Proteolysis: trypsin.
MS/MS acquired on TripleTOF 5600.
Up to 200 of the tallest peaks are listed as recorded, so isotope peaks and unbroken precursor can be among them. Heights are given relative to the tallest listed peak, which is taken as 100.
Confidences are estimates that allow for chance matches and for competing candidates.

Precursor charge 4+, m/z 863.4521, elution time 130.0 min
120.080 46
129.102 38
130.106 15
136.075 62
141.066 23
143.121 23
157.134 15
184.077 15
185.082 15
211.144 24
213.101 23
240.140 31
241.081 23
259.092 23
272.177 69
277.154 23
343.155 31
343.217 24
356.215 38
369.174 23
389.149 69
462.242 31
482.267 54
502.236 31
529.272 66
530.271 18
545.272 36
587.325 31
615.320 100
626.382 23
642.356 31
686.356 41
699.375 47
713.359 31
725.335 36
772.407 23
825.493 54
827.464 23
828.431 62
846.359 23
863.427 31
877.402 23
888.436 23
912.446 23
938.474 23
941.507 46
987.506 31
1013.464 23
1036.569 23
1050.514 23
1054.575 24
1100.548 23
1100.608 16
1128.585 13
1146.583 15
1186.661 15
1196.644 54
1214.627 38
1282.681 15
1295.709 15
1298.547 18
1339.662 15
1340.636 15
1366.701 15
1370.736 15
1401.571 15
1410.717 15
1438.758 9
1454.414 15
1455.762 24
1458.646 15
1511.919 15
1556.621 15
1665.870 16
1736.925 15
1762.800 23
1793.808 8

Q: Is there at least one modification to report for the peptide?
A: Yes, it has carbamidomethylation on C2 and carbamidomethylation on C21.

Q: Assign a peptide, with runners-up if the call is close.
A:
* IC[Carbamidomethyl]DLLPEAAINEVYLAPLLQC[Carbamidomethyl]LIEGLGAEPR, 99%

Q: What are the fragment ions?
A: 136.075 is imm. Y, 272.177 is y2, 369.174 is int. PEAA, 389.149 is b3, 462.242 is y9-H2O(2+), 502.236 is b4, 529.272 is y5, 530.271 is y5+i, 587.325 is a5, 615.320 is b5, 642.356 is y6, 699.375 is y7, 828.431 is y8, 912.446 is b8, 941.507 is y9, 1036.569 is y10-H2O, 1054.575 is y10, 1214.627 is y11, 1339.662 is b12, 1438.758 is y13-NH3, 1455.762 is y13, 1665.870 is y15, 1736.925 is y16

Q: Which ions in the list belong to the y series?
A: y2, y5, y6, y7, y8, y9, y10, y11, y13, y15 and y16.

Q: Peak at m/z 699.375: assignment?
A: m/z: 699.375 | Ion: y7 | Description: the last 7 residues (GLGAEPR), charge 1+

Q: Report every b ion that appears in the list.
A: b3, b4, b5, b8 and b12.